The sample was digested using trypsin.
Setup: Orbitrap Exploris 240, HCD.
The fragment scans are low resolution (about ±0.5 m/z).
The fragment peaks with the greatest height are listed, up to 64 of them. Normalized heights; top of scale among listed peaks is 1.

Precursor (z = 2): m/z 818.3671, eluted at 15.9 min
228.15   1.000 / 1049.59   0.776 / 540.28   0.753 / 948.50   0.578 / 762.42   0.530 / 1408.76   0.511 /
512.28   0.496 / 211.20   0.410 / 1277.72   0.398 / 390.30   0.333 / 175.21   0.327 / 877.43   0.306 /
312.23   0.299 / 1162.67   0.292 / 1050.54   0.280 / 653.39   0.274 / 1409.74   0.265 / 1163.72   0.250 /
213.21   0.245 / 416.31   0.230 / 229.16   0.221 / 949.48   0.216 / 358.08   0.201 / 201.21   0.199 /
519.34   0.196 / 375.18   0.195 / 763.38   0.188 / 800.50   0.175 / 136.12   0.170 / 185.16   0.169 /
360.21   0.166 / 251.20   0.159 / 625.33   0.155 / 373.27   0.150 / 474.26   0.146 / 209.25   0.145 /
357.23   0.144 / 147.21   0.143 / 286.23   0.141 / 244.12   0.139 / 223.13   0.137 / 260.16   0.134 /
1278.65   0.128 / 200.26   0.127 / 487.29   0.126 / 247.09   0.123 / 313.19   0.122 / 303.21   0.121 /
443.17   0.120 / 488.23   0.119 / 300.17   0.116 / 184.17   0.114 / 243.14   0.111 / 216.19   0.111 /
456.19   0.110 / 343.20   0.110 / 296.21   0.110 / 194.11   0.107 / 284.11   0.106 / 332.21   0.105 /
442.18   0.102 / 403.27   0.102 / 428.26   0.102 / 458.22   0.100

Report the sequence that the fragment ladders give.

Precursor m/z = 818.3671, charge = 2+, neutral mass = 1634.720 Da.

y series, read from the C-terminus, starting from water plus a proton (19.018):
y1 175.21: +156.19 = R
y2 303.21: +128.00 = K/Q
y3 390.30: +87.09 = S
y4 519.34: +129.04 = E
y6 762.42: +243.08 = possibly D + K/Q, or E + N, or G + W, or R + S (order not shown)
y7 877.43: +115.01 = D
y8 948.50: +71.07 = A
y9 1049.59: +101.09 = T
y10 1162.67: +113.08 = L/I
y11 1277.72: +115.05 = D
y12 1408.76: +131.04 = M
Interval from the last y ion to the full peptide (MH+): 226.97 = possibly A + R, or K/Q + V, or L/I + N (order not shown)

The b ions, taken from the N-terminus, build up from a proton (1.007):
b2 228.15: +227.14 = possibly A + R, or K/Q + V, or L/I + N (order not shown)
b4 474.26: +246.11 = possibly D + M, or F + V, or M(+15.99) + V (order not shown)

Together the steps give <227.14>MDLTAD<243.08>ES(K/Q)R, with each open stretch written as its mass. Each L may be isoleucine.

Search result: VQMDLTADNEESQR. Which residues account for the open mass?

227.14 = VQ (calculated 227.127)
243.08 = NE (calculated 243.086)
Calculated mass 1634.721 Da; observed 1634.720 Da.

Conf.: very high
What each peak is: b2 (228.15); y9 (1049.59); y8 (948.50); y6 (762.42); y12 (1408.76); b2-NH3 (211.20); y11 (1277.72); y3 (390.30); y1 (175.21); y7 (877.43); y10 (1162.67); y9 13C (1050.54); y12 13C (1409.74); y10 13C (1163.72); y8 13C (949.48); y4 (519.34); y6 13C (763.38); y3-NH3 (373.27); b4 (474.26); y2-NH3 (286.23); y11 13C (1278.65); a2 (200.26); y2 (303.21); b4-H2O (456.19)